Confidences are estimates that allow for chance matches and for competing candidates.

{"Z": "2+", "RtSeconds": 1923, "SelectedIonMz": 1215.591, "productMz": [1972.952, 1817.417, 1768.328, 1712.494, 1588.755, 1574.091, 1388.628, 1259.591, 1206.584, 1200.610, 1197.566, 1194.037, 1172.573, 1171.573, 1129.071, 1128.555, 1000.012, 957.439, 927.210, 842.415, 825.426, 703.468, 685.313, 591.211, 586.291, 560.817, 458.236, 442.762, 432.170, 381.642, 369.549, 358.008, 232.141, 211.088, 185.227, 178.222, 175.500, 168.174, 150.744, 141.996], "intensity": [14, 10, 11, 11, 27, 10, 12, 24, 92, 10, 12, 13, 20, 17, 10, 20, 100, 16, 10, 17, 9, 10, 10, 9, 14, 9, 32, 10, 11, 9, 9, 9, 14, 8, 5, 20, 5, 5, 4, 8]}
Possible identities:
1) SSQEPLSLSLESSKENQQPEGR, probability 0.90
Modifications: none
Calculated monoisotopic mass: 2429.1670 Da
Matched intensity: 64%
Precursor neutral mass: 2429.167 Da
Residues whose order the peaks leave open: S1-E4, P5-L8, S9-L10, S13-K14, E15-Q17, P19-E20
Peak identities:
* 232.141 = y2
* 432.170 = b4
* 458.236 = y4
* 586.291 = y5
* 842.415 = b8
* 957.439 = y8
* 1000.012 = y18++
* 1128.555 = b21++
* 1171.573 = b11
* 1172.573 = y10
* 1206.584 = parent-H2O++
* 1259.591 = y11
* 1388.628 = y12
* 1588.755 = y14
* 1972.952 = b18

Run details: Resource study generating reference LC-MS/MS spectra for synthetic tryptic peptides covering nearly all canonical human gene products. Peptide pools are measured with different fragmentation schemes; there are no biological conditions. The sample: run type: standard. Peptide fragmentation: HCD. The peptides are synthetic standards.